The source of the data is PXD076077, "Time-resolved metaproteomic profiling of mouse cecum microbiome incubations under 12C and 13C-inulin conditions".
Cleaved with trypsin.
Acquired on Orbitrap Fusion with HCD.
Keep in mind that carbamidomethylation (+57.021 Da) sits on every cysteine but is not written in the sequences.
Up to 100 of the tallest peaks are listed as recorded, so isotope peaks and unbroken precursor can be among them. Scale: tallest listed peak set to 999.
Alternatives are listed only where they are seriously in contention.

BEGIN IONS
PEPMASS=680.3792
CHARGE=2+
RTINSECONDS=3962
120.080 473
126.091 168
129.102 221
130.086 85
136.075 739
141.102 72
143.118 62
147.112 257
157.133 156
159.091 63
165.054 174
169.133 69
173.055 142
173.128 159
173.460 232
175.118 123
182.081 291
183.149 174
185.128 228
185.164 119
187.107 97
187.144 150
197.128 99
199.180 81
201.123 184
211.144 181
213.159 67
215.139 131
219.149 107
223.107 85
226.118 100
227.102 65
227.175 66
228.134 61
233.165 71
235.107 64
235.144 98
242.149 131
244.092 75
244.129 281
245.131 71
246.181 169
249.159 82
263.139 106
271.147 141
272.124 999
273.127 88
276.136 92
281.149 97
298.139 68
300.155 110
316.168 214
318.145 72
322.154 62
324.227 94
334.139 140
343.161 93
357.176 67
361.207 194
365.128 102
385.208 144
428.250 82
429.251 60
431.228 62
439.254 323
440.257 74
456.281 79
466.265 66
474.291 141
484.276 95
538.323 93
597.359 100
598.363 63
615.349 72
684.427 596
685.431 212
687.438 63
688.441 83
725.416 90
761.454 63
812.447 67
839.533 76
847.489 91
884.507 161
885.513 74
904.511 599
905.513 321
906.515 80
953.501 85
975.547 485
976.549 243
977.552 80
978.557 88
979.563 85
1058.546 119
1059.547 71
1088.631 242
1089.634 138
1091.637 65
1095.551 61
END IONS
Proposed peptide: N(deam)GVLAGYPLIDVK
Confidence in the match: 98%
Modifications: deamidation on N1
Chemical formula: C63H102N14O19
Monoisotopic mass: 1358.7446 Da
Precursor error: -0.5 ppm
Matched intensity: 51%
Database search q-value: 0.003
Measured neutral mass: 1358.744 Da
Stretches of unproven order: N1-G2, P8-L9
Peaks accounted for: 129.102 [y1-H2O]; 130.086 [y1-NH3]; 136.075 [Imm-Y]; 147.112 [y1]; 173.055 [b2]; 242.149 [int(LAG)]; 244.129 [a3]; 245.131 [a3 iso1]; 246.181 [y2]; 272.124 [b3]; 273.127 [b3 iso1]; 318.145 [int(GYP)]; 324.227 [int(PLI)]; 361.207 [y3]; 385.208 [b4]; 431.228 [int(GYPL)]; 439.254 [int(PLID)]; 440.257 [int(PLID) iso1]; 456.281 [y4-H2O]; 474.291 [y4]; 538.323 [int(PLIDV)]; 684.427 [y6]; 685.431 [y6 iso1]; 847.489 [y7]; 904.511 [y8]; 905.513 [y8 iso1]; 906.515 [y8 iso2]; 975.547 [y9]; 976.549 [y9 iso1]; 977.552 [y9 iso2]; 978.557 [y9 iso3]; 1088.631 [y10]; 1089.634 [y10 iso1]